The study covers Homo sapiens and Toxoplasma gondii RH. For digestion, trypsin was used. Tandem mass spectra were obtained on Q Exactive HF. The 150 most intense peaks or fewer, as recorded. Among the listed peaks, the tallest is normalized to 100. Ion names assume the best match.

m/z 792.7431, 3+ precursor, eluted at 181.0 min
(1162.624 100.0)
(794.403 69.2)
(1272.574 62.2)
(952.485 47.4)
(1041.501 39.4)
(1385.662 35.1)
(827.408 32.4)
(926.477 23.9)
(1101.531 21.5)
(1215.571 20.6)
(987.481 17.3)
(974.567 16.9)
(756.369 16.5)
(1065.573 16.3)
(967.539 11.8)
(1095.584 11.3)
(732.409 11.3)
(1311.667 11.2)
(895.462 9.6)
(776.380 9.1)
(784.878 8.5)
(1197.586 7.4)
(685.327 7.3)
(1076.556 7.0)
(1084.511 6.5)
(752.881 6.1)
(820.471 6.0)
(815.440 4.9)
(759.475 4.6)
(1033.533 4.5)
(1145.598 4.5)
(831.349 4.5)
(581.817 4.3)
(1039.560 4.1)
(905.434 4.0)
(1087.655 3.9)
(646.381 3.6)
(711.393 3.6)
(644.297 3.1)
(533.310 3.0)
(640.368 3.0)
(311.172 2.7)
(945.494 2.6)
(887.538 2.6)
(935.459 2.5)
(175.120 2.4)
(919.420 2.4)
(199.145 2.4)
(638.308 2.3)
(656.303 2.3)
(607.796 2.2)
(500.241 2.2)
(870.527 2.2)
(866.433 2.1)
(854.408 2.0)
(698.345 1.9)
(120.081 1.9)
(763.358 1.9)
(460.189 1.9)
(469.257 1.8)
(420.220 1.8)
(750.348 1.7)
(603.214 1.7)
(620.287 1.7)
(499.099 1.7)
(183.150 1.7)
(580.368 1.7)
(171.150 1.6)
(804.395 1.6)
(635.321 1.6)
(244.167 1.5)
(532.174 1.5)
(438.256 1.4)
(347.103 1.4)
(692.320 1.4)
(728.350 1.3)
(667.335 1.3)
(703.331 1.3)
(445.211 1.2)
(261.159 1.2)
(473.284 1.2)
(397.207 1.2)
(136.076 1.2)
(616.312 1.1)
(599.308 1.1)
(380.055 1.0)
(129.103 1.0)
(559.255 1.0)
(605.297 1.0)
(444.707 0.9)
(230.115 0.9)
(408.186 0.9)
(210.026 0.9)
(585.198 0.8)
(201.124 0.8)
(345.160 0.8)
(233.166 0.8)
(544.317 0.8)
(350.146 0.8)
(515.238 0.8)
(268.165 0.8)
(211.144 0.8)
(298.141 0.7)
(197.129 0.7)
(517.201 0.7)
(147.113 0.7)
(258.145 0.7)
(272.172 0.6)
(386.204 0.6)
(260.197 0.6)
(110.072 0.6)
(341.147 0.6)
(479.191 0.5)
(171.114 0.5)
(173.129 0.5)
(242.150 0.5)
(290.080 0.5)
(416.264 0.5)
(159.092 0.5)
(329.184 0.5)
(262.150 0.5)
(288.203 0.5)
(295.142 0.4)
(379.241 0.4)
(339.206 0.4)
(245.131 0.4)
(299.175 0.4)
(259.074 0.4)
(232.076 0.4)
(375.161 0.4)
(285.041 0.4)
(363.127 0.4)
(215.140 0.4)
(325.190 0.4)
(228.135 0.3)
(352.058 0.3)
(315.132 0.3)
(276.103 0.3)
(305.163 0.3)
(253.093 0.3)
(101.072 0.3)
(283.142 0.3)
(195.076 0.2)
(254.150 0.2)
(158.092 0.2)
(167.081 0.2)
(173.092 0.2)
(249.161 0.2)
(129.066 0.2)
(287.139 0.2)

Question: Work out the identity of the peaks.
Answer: 175.120 y1 +R | 288.203 y2 +L | 416.264 y3 +Q | 544.317 y4 +Q | 732.409 y6 +ST | 895.462 y7 +Y | 952.485 y8 +G | 1065.573 y9 +L | 1162.624 y10 +P | 581.817 y10^2 | 258.145 b2 +KE | 386.204 b3 +Q | 515.238 b4 +E | 644.297 b5 +E | 444.707 b7^2 +FP | 987.481 b8 +V | 1101.531 b9 +N | 607.796 b10^2 +I | 1311.667 b11 +P | 866.433 b15^2 | 158.092 y1-NH3 | 935.459 y8-NH3 | 1145.598 y10-NH3 | 1084.511 b9-NH3 | 1197.586 b10-NH3 | 268.165 int(PLG) | 311.172 int(PVN) | 325.190 int(NIP) | 101.072 immonium Q | 120.081 immonium F | 136.076 immonium Y

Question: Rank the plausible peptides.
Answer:
- KEQEEFPVNIPLGYSTQQLR 90%

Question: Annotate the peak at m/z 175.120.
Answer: m/z 175.120 = y1; the last residue (R), charge 1+.

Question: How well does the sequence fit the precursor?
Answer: The error is -2.0 ppm, given a calculated m/z of 792.7447.